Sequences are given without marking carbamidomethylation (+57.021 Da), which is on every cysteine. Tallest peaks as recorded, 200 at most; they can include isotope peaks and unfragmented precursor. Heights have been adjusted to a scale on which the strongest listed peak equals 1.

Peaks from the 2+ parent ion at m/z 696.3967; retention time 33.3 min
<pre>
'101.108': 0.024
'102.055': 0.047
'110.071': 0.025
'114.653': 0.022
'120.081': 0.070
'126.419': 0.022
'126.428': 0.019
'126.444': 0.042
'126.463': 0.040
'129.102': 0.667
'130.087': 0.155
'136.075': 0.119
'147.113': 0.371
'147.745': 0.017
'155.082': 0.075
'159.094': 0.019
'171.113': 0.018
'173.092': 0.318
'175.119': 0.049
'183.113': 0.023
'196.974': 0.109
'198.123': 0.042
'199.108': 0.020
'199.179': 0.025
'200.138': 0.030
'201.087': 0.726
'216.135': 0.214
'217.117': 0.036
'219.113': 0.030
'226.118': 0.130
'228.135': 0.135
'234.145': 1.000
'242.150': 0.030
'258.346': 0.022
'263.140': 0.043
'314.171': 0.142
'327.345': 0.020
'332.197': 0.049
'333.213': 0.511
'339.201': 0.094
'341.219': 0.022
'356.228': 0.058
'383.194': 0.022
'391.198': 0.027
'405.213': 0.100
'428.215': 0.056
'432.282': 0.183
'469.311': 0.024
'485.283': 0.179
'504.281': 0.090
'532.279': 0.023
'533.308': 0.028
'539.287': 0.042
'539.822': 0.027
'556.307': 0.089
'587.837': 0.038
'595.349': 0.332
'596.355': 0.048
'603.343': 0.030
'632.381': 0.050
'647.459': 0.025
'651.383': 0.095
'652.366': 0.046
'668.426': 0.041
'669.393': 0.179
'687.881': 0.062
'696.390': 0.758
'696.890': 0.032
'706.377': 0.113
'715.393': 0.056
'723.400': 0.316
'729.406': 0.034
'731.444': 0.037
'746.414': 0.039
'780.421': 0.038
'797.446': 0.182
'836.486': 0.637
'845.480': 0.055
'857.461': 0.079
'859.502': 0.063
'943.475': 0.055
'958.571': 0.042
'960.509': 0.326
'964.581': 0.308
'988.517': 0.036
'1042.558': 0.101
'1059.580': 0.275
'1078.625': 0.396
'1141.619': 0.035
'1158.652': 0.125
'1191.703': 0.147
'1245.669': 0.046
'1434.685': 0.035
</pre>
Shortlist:
- AELNKLQYVVSK	almost certain, 99%
Formula: C63H106N16O19
Calculated monoisotopic mass: 1390.7820 Da
Precursor mass error: -2.3 ppm
From protein: Aldolase (SMACR_07611, A0A8S9A0F1)
Organism: Sordaria macrospora
Neutral mass: 1390.779 Da
Residues the ladder does not order: A1-E2
Fragment annotation: 234.145 (y2), 201.087 (b2), 129.102 (y1-H2O), 836.486 (y7), 333.213 (y3), 1078.625 (y9), 147.113 (y1), 595.349 (y5), 960.509 (b8), 173.092 (a2), 723.400 (y6), 964.581 (y8), 1059.580 (b9), 216.135 (y2-H2O), 432.282 (y4), 797.446 (b7), 669.393 (b6), 130.087 (y1-NH3), 1191.703 (y10), 314.171 (b3), 228.135 (int. LN), 1158.652 (b10), 136.075 (imm(Y)), 706.377 (y6-NH3), 1042.558 (b9-NH3), 405.213 (int. LQY), 651.383 (b6-H2O), 504.281 (int. LQYV), 556.307 (b5), 687.881 (prec-NH3 2+), 356.228 (int. LNK), 428.215 (b4), 596.355 (y5 isotope), 102.055 (imm(E)), 652.366 (b6-NH3), 1245.669 (b11), 263.140 (int. YV), 539.287 (b5-NH3), 780.421 (b7-NH3), 587.837 (y10-NH3 2+), 217.117 (y2-NH3), 1141.619 (b10-NH3), 200.138 (int. LN-CO), 242.150 (int. LQ), 533.308 (int. KLQY), 539.822 (y9 2+), 391.198 (int. QYV), 101.108 (imm(K)), 469.311 (int. LNKL)

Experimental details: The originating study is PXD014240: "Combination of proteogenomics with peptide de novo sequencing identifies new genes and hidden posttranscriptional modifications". The sample derives from Sordaria macrospora. Digestion: trypsin.